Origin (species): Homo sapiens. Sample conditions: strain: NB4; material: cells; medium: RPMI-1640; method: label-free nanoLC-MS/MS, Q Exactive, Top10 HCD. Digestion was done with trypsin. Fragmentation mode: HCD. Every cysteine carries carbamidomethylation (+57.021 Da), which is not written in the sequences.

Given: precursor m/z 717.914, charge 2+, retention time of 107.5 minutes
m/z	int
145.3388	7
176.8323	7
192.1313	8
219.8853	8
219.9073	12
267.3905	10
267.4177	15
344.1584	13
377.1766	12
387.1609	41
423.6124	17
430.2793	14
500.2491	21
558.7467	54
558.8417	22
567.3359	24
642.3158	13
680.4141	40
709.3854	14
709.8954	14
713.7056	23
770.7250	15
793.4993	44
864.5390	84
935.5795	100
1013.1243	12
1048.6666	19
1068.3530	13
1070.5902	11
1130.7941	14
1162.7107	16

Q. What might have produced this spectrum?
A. (+43.01)-TQNLAALLHAIAR
Reliability: very high, 99%

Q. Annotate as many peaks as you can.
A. 387.1609 -> b3 | 430.2793 -> y4 | 500.2491 -> b4 | 567.3359 -> y5 | 642.3158 -> b6 | 680.4141 -> y6 | 709.3854 -> precursor-NH3^2+ | 793.4993 -> y7 | 864.5390 -> y8 | 935.5795 -> y9 | 1048.6666 -> y10 | 1162.7107 -> y11

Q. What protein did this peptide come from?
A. Endoplasmic reticulum aminopeptidase 2 (ERAP2, Q6P179), residues 852 to 864.

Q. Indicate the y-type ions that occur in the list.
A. y4, y5, y6, y7, y8, y9, y10 and y11.

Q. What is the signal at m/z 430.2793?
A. m/z 430.2793 is due to y4, that is, the last 4 residues (AIAR), charge 1+.

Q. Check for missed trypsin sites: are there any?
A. No, none.